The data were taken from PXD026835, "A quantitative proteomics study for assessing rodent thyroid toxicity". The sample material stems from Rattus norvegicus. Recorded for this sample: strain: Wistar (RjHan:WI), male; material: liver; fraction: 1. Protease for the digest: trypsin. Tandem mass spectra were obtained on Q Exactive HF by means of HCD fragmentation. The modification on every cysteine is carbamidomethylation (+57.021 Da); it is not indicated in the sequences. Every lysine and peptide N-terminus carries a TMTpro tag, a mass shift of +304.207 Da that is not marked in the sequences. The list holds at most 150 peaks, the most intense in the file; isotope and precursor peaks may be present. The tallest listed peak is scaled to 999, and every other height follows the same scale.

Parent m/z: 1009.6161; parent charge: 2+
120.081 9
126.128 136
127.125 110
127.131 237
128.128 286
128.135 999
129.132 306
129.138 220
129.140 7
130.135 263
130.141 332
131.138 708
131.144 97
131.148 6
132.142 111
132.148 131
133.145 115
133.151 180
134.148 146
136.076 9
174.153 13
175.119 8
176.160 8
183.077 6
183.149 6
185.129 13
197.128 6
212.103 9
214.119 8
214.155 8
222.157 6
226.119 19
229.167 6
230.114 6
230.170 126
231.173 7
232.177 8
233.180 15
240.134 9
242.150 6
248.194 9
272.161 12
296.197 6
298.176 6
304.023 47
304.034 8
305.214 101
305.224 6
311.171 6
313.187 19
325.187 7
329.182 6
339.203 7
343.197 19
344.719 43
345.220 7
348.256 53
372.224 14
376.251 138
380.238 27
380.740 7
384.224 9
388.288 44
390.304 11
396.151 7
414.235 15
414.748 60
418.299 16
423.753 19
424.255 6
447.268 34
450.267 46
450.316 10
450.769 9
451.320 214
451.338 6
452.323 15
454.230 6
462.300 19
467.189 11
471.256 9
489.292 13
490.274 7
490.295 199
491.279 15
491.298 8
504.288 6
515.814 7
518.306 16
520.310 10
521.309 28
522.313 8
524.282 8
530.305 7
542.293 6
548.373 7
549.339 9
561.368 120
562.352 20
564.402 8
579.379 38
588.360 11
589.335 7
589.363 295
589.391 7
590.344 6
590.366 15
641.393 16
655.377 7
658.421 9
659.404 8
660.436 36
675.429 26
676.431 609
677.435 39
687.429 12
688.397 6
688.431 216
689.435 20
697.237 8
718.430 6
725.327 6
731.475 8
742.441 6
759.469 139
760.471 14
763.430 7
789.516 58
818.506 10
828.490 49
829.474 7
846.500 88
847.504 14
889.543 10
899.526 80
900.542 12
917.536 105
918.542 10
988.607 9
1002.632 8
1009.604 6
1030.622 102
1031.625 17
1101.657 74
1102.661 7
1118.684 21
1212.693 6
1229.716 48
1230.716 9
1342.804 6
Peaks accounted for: 126.128 tag reporter | 127.125 tag reporter | 127.131 tag reporter | 128.128 tag reporter | 128.135 tag reporter | 129.132 tag reporter | 129.138 tag reporter | 129.140 tag reporter | 130.135 tag reporter | 130.141 tag reporter | 131.138 tag reporter | 131.144 tag reporter | 131.148 tag reporter | 132.142 tag reporter | 132.148 tag reporter | 133.145 tag reporter | 133.151 tag reporter | 134.148 tag reporter | 185.129 internal-AL | 212.103 internal-ASA-H2O | 214.119 internal-NV | 214.155 internal-QI-CO | 226.119 internal-PQ | 230.114 internal-ASA | 242.150 internal-QI | 272.161 internal-SAL | 305.214 intact tag | 313.187 internal-NVV | 329.182 internal-VASA | 339.203 internal-QIP | 343.197 internal-ASAL | 348.256 a(1) | 376.251 b(1) | 384.224 internal-NVVA | 451.320 y(1) | 452.323 y(1) isotope | 462.300 a(2) | 490.295 b(2) | 491.298 b(2) isotope | 561.368 a(3) | 562.352 y(2)-NH3 | 579.379 y(2) | 589.363 b(3) | 590.366 b(3) isotope | 658.421 y(3)-H2O | 659.404 y(3)-NH3 | 660.436 a(4) | 676.431 y(3) | 677.435 y(3) isotope | 688.431 b(4) | 689.435 b(4) isotope | 731.475 a(5) | 742.441 b(5)-NH3 | 759.469 b(5) | 760.471 b(5) isotope | 789.516 y(4) | 818.506 a(6) | 828.490 b(6)-H2O | 829.474 b(6)-NH3 | 846.500 b(6) | 847.504 b(6) isotope | 889.543 a(7) | 899.526 b(7)-H2O | 900.542 y(5)-NH3 | 917.536 b(7) | 918.542 b(7) isotope | 988.607 y(6) | 1002.632 a(8) | 1030.622 b(8) | 1031.625 b(8) isotope | 1101.657 b(9) | 1102.661 b(9) isotope | 1212.693 b(10)-NH3 | 1229.716 b(10) | 1230.716 b(10) isotope | 1342.804 b(11)
Top candidate: ANVVASALAQIPQK (99%)
Formula: C78[13C]14H158N20[15N]4O25; Theoretical neutral mass: 2017.2181 Da; Precursor mass error: -0.2 ppm; Matched intensity: 88%; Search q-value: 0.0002; Species: Rattus norvegicus; Neutral mass: 2017.218 Da; Residues whose order the peaks leave open: none